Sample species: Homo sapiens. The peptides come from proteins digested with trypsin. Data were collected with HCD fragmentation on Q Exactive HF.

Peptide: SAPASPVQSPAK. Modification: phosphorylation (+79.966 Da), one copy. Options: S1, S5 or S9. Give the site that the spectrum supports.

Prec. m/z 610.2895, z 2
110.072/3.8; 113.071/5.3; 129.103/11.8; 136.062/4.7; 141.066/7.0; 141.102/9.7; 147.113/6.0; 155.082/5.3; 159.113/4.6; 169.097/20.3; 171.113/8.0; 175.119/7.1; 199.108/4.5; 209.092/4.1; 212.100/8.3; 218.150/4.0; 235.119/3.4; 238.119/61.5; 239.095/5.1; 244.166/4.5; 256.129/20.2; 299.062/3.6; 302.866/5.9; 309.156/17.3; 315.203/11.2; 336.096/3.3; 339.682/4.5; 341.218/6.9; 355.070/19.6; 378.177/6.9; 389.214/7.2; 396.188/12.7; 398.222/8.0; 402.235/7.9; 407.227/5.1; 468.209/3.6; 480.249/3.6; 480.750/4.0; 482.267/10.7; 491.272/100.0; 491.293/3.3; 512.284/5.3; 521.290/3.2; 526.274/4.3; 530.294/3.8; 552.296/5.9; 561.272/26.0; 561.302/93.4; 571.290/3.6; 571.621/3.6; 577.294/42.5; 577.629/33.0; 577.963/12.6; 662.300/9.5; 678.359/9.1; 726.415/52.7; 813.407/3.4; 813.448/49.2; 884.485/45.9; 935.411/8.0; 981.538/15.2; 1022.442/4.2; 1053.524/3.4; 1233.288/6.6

So it is S1: S(ph)APASPVQSPAK. The modification must be on S1, not on S5, to fit y10++ at 491.272, y8 at 813.448 and y9 at 884.485. Localization to S1 is in line with y10++ at 491.272, y7 at 726.415 and y8 at 813.448; localization to S9 is not.

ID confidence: 99%
Fragment matches:
y1-H2O: 129.103
b2-H3PO4: 141.066
internal-AP-CO: 141.102
y1: 147.113
internal-AP: 169.097
y2: 218.150
b3-H3PO4: 238.119
internal-PAS: 256.129
b4-H3PO4: 309.156
y3: 315.203
b3: 336.096
b5-H3PO4: 396.188
y8-H2O++: 398.222
y4: 402.235
y8++: 407.227
y10-H2O++: 482.267
y10++: 491.272
y5-H2O: 512.284
y5: 530.294
precursor-H3PO4++: 561.302
y7: 726.415
y8: 813.448
y9: 884.485
y10: 981.538